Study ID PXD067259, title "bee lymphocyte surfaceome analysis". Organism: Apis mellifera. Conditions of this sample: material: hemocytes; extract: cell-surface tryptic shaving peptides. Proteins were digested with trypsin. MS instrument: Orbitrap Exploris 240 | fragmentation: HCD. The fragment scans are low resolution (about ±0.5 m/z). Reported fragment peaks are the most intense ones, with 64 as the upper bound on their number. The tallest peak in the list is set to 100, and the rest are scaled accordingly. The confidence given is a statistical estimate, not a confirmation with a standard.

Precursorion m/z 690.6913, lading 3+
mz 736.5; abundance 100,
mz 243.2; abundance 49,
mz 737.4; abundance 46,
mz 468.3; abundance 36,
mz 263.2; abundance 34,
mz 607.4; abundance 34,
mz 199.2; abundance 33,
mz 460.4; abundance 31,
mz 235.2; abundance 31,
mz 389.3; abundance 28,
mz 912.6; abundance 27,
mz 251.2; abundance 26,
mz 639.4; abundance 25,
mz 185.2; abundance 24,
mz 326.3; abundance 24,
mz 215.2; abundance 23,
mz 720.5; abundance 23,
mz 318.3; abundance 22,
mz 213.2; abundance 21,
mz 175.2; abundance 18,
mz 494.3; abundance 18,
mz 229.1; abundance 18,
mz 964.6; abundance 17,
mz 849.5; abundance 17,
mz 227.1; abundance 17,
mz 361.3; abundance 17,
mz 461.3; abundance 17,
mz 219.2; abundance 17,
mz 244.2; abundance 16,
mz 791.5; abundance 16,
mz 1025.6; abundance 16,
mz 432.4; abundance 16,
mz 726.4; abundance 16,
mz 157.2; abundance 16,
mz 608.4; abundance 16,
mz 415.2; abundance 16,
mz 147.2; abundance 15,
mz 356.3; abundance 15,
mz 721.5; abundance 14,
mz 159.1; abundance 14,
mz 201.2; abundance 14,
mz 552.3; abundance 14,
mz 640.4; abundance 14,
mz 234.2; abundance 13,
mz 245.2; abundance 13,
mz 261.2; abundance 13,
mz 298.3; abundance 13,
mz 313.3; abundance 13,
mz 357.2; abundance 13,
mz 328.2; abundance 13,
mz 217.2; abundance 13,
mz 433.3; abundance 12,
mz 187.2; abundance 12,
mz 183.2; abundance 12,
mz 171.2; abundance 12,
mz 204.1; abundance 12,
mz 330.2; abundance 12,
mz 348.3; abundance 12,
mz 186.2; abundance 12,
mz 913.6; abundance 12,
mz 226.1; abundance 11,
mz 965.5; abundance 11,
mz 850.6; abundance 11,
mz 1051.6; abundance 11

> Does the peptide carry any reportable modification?
No reportable modification.

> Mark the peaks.
  175.2 y1
  389.3 y3
  552.3 y4
  639.4 y5
  736.5 y6
  849.5 y7
  964.6 y8
  1051.6 y9
  251.2 b2
  494.3 b4
  607.4 b5
  720.5 b6
  791.5 b7
  157.2 y1-H2O
  608.4 b5 M+1
  721.5 b6 M+1
  737.4 y6 M+1
  850.6 y7 M+1
  965.5 y8 M+1

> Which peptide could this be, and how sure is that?
LHENLLANNSDLPSYITR (99%)